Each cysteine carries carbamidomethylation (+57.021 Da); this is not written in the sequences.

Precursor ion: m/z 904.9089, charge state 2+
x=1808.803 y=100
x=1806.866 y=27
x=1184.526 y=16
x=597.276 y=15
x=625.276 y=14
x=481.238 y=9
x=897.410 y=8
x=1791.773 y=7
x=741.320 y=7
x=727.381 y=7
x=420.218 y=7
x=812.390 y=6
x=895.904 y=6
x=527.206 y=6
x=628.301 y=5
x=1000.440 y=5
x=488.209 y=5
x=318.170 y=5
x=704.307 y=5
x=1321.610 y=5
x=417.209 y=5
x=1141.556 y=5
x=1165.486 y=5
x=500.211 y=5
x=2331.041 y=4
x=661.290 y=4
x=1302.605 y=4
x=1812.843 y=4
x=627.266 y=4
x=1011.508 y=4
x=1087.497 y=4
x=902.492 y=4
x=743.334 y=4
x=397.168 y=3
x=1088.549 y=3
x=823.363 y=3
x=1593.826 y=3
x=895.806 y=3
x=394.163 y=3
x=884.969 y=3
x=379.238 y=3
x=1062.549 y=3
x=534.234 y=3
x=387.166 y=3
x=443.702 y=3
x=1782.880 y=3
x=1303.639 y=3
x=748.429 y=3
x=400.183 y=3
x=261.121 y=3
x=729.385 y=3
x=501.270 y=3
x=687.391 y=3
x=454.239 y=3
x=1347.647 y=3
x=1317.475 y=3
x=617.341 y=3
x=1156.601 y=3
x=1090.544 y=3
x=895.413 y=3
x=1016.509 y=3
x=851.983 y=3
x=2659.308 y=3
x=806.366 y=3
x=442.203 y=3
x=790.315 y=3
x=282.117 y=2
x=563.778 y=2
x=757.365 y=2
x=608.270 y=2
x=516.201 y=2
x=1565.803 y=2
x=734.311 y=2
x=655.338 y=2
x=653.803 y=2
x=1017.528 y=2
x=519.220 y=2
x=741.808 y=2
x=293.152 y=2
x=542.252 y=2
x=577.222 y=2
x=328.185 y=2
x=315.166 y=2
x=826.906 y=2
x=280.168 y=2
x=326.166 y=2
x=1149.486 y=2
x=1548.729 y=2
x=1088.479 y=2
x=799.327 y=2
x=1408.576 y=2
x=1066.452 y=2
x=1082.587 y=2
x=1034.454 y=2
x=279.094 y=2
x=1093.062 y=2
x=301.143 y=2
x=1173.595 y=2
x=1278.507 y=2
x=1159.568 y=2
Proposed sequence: EVVCHPSAWDFYNGK [firm]
PTMs: only the fixed ones
Chemical formula: C82H113N21O24S
Error: +2.5 ppm
Explained intensity: 44%
Bond coverage: 9 of 14
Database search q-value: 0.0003
From protein: Angiotensin-converting enzyme (Ace, P09470)
Protein positions: 959-973
Protein's organism: Mus musculus
Precursor neutral mass: 1807.803 Da
Matched peaks:
| m/z | ion |
|---|---|
| 318.170 | y3 |
| 481.238 | y4 |
| 628.301 | y5 |
| 743.334 | y6 |
| 1000.440 | y8 |
| 1087.497 | y9 |
| 1184.526 | y10 |
| 1321.610 | y11 |
| 661.290 | y11++ |
| 741.320 | y12++ |
| 328.185 | b3 |
| 488.209 | b4 |
| 625.276 | b5 |
| 1066.452 | b9 |
| 301.143 | y3-NH3 |
| 704.307 | b6-H2O |
| 597.276 | a5 |
| 895.904 | prec-H2O++ |
| 1808.803 | prec |

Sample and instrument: Sample from Mus musculus. Sample details: material: sperm from caudal epididymis; time: 8 weeks old; multiplexed genotypes: Tmem232 knockout and wild type. Digestion of the proteins employed trypsin. For these measurements the instrument was timsTOF Pro. Charge deconvolution was applied to those fragments whose charge was readable.